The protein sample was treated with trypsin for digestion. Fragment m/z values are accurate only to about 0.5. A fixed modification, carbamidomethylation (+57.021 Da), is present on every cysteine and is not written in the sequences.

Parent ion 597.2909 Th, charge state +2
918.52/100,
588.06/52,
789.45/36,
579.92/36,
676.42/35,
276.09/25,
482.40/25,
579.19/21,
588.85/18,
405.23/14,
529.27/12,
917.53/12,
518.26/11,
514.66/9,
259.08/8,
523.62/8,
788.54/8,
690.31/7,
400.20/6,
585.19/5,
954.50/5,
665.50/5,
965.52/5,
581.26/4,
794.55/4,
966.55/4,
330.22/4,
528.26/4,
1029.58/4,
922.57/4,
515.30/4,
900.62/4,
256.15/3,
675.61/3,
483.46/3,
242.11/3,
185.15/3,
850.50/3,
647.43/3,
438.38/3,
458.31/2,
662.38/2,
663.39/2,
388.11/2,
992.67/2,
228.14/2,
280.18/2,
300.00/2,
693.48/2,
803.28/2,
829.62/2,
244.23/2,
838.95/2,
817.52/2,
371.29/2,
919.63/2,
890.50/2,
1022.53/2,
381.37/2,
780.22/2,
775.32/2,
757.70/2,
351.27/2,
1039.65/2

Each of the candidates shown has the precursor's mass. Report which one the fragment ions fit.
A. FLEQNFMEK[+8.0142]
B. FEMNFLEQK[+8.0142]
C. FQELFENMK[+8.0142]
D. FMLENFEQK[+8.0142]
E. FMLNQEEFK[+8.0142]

Result: C, FQELFENMK[+8.0142]. Ion types: b and y; matched: 4 for A, 3 for B, 12 for C, 4 for D and 4 for E.

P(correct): 99%
What each peak is: b2-NH3 at 259.08, b2 at 276.09, b3-NH3 at 388.11, y3 at 400.20, b3 at 405.23, y8-H2O(2+) at 514.66, b4 at 518.26, y4 at 529.27, precursor-H2O(2+) at 588.06, b5-H2O at 647.43, b5 at 665.50, y5 at 676.42, y6 at 789.45, b6 at 794.55, b7-H2O at 890.50, y7-H2O at 900.62, y7 at 918.52, y7 13C at 919.63, y8-NH3 at 1029.58